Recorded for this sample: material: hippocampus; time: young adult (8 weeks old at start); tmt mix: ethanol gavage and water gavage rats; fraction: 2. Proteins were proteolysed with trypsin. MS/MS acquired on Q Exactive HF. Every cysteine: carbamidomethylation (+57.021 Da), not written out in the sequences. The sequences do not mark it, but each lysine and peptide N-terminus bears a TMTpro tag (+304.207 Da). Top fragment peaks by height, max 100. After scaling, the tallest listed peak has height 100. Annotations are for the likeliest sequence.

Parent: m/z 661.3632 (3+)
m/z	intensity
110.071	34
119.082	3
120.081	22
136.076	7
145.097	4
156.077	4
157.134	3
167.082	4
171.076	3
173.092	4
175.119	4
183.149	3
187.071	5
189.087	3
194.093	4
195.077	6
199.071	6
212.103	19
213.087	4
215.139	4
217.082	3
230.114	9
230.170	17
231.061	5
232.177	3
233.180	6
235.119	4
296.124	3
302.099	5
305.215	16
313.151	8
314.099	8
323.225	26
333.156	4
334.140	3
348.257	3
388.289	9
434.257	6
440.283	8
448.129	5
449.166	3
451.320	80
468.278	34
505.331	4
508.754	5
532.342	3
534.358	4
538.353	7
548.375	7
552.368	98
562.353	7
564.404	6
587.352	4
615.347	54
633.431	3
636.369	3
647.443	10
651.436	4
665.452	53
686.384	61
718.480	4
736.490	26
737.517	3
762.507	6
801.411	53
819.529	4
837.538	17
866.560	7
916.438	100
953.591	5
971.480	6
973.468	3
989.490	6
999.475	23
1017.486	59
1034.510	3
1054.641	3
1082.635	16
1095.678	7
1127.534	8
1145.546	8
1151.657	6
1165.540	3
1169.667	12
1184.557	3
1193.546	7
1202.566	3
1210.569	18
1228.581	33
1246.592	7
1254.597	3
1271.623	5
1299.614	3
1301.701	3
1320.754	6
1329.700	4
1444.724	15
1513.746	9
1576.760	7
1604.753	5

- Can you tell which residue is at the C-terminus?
  K, lysine.

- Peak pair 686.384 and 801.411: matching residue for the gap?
  The distance between the peaks is 115.027, which fits the residue mass of aspartate (D), 115.027.

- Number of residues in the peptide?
  A total of 12 residues.

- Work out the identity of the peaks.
  120.081 -> Imm-F, 136.076 -> Imm-Y, 145.097 -> int TA-CO, 173.092 -> int TA, 187.071 -> int AD, 189.087 -> int DT-CO, 199.071 -> int DT-H2O, 212.103 -> int TQ-H2O, 215.139 -> int LT, 217.082 -> int DT, 230.114 -> int TQ, 231.061 -> int DD, 302.099 -> int ADD, 305.215 -> whole tag, 334.140 -> int FAD, 440.283 -> a1, 449.166 -> int FADD, 451.320 -> y1, 468.278 -> b1, 534.358 -> y2-H2O, 552.368 -> y2, 587.352 -> a2, 615.347 -> b2, 647.443 -> y3-H2O, 665.452 -> y3, 686.384 -> b3, 718.480 -> y4-H2O, 736.490 -> y4, 801.411 -> b4, 819.529 -> y5-H2O, 837.538 -> y5, 916.438 -> b5, 989.490 -> a6, 999.475 -> b6-H2O, 1017.486 -> b6, 1127.534 -> b7-H2O, 1145.546 -> b7, 1228.581 -> b8-H2O, 1246.592 -> b8, 1299.614 -> b9-H2O, 1513.746 -> b11-H2O

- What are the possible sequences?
  #1 YFADDTQTALTK, 99%